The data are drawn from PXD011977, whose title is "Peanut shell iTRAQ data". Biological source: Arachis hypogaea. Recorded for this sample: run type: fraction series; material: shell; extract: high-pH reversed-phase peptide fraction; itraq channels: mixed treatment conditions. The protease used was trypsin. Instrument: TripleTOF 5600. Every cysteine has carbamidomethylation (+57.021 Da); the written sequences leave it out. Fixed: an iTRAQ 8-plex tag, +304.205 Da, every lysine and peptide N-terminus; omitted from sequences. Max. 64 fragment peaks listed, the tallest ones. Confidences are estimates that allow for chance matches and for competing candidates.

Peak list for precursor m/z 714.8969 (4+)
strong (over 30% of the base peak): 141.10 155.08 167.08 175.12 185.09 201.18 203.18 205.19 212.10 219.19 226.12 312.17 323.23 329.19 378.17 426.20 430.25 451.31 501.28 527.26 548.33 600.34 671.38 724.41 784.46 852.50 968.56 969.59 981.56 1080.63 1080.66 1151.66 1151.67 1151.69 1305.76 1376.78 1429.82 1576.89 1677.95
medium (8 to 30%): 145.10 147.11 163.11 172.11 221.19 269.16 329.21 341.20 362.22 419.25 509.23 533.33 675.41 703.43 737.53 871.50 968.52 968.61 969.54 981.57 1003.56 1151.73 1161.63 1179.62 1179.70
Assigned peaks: 329.19 y3 +PGR; 430.25 y4 +T; 501.28 y5 +A; 600.34 y6 +V; 671.38 y7 +A; 784.46 y8 +L; 871.50 y9 +S; 968.56 y10 +P; 981.57 b3 +KN(deam)E; 1080.66 b4 +V; 1151.69 b5 +A; 1305.76 b7 +PG; 1376.78 b8 +A; 724.41 b9^2 +A; 1576.89 b10 +E; 1677.95 b11 +T; 312.17 y3-NH3; 1161.63 y12-H2O; 1429.82 b9-H2O; 226.12 int APG; 426.20 int PGAAE
Top hit: KN(deam)EVAPGAAETPNPSLAVATPGR (0.98)
Modified residues: deamidation on N2
Elemental formula: C110[13C]14H206N34[15N]2O40
Calculated monoisotopic mass: 2855.5602 Da
Cleavages seen: 16 of 22
Protein match: H15 domain-containing protein (Ahy_B05g075290, A0A444Z0V8)
Residues: 210-232
Taxon: Arachis hypogaea
Measured neutral mass: 2855.558 Da
Residues the ladder does not order: K1-E3, P6-G7, P12-N13, P21-R23